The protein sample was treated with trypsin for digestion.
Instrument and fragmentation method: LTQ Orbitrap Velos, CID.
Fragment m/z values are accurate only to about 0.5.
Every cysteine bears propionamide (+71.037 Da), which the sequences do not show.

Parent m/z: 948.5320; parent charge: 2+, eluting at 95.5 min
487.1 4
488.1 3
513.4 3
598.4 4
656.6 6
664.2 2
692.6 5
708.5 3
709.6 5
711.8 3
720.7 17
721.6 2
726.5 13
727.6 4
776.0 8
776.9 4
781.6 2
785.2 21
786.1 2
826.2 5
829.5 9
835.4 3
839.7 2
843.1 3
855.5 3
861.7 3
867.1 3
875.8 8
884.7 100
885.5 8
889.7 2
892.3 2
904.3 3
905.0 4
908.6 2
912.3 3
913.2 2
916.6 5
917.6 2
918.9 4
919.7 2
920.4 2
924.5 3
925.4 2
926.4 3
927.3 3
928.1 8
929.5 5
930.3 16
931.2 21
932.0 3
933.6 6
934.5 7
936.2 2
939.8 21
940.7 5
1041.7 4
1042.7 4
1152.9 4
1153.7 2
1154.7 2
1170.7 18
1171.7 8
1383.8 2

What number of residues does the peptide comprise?
Its length is 17 residues.

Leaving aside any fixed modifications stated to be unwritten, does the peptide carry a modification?
No modifications to list.

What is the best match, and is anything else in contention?
  LVDELREVSEGRPIGVK (prob. 0.99)

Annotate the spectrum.
513.4	y5
720.7	y13(2+)
785.2	y14(2+)
1383.8	b12
726.5	b6 or y7
1170.7	y11 or b10
939.8	precursor-H2O(2+)

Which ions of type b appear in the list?
b12.

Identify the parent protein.
Oxidative stress glutamate synthase (CD630_08280, Q18A21), residues 282 to 298.

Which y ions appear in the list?
y5, y13 and y14.

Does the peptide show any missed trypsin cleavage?
Yes; the enzyme missed 1, after R6.